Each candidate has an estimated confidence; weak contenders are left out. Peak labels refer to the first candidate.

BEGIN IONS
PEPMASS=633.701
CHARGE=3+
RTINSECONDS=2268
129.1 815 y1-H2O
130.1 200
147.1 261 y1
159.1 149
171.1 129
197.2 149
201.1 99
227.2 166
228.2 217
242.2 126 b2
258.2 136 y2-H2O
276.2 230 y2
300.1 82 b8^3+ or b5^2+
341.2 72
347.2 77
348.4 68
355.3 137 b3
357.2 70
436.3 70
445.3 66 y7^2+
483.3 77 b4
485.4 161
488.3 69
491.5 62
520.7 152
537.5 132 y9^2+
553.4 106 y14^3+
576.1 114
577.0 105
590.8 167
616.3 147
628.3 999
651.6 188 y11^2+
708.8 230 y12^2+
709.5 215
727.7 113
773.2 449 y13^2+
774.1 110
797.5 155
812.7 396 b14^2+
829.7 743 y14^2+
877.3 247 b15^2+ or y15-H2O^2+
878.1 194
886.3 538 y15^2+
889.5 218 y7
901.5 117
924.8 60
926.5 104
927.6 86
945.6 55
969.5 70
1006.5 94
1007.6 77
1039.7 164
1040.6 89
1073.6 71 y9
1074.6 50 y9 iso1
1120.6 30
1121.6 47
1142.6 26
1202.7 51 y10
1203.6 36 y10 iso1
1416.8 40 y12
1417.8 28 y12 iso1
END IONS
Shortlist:
1. KLLKDVEALSQRLEEK | 99%
Modified residues: none
Chemical formula: C83H147N23O27
Monoisotopic mass: 1898.0837 Da
Backbone bonds with an ion: 10 of 15
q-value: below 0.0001
Protein match: Myosin-10 (Myh10, Q61879)
Protein's organism: Mus musculus
Observed mass: 1898.081 Da

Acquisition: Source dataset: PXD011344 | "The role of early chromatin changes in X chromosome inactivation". The specimen is from Mus musculus. The peptides come from proteins digested with trypsin. Instrument used: Orbitrap Fusion. Fragmentation used: HCD. Fragments were measured at unit resolution, so match them within 0.5 m/z.